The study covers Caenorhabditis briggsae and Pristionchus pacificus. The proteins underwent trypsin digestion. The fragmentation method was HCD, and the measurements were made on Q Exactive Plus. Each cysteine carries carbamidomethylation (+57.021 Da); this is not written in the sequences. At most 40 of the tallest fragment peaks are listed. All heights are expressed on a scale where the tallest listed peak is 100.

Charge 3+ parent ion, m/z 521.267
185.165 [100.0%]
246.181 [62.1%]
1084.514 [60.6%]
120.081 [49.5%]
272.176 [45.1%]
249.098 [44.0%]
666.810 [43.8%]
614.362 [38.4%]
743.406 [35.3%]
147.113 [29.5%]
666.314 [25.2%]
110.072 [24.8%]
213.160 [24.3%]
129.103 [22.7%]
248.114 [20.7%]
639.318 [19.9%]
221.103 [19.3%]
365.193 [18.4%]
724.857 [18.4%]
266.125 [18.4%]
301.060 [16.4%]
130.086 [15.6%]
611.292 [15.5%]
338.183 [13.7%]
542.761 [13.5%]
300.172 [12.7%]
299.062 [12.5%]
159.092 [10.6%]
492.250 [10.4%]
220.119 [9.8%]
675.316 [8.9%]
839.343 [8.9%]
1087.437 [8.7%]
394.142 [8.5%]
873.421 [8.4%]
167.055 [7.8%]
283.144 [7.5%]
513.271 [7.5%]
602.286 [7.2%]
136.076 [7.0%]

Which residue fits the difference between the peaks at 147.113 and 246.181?
With a residue mass of 99.068, valine (V) matches the gap of 99.068.

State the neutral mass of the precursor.
Taking the proton mass 1.00728 off the m/z and then multiplying by 3 gives 1560.779 Da.

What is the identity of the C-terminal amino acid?
Lysine (K).

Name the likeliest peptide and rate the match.
LVQHPNSFFMDVK (0.99)

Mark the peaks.
ion	m/z
y1	147.11
y2	246.18
y4	492.25
y5	639.32
y7	873.42
y9	1084.51
y9²⁺	542.76
y10²⁺	611.29
y11²⁺	675.32
y12²⁺	724.86
b2	213.16
y1-H2O	129.10
y1-NH3	130.09
y10-H2O²⁺	602.29
y11-H2O²⁺	666.31
y11-NH3²⁺	666.81
a2	185.17
internal QH	266.13
internal VQH	365.19
internal FMD	394.14
imm. H	110.07
imm. F	120.08

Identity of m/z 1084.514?
mz=1084.514; ion=y9; description=the last 9 residues (PNSFFMDVK), charge 1+

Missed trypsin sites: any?
There are none.

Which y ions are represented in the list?
y1, y2, y4, y5, y7, y9, y10, y11 and y12.

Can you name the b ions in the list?
b2.